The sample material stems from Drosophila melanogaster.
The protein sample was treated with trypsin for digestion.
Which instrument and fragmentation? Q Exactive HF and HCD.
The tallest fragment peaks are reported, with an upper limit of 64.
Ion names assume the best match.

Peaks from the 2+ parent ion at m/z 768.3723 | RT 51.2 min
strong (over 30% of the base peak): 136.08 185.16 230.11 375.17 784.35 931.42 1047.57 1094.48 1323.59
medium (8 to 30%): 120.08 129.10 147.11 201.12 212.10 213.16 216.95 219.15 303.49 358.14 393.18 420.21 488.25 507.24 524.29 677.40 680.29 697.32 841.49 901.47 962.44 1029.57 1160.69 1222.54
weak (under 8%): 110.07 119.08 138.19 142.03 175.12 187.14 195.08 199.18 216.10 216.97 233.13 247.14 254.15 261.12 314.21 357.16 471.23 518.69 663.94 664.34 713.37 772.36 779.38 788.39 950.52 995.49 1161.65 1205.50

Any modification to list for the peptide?
Yes, this peptide carries oxidation to kynurenine on W8.

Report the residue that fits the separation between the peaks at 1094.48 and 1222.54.
Between the peaks lies a gap of 128.06, matching glutamine (Q), for which the residue mass is 128.06.

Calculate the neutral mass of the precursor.
1534.730 Da, where the mass equals 2 times (m/z − 1.00728).

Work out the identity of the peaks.
147.11 [y1], 420.21 [y4], 507.24 [y5], 697.32 [y6], 784.35 [y7], 931.42 [y8], 1094.48 [y9], 1222.54 [y10], 1323.59 [y11], 213.16 [b2], 314.21 [b3], 129.10 [y1-H2O], 680.29 [y6-NH3], 1205.50 [y10-NH3], 185.16 [a2], 201.12 [internal-VT], 212.10 [internal-TQ-H2O], 230.11 [internal-TQ], 375.17 [internal-TQY-H2O], 393.18 [internal-TQY], 120.08 [imm F], 136.08 [imm Y]

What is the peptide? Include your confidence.
* LVTQYFSW(kyn)SGTDK (fairly high)

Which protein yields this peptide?
Elongation factor 1-gamma (eEF1gamma, Q9NJH0), residues 407 to 419.

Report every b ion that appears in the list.
b2 and b3.

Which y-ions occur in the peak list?
y1, y4, y5, y6, y7, y8, y9, y10 and y11.

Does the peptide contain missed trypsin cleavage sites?
No.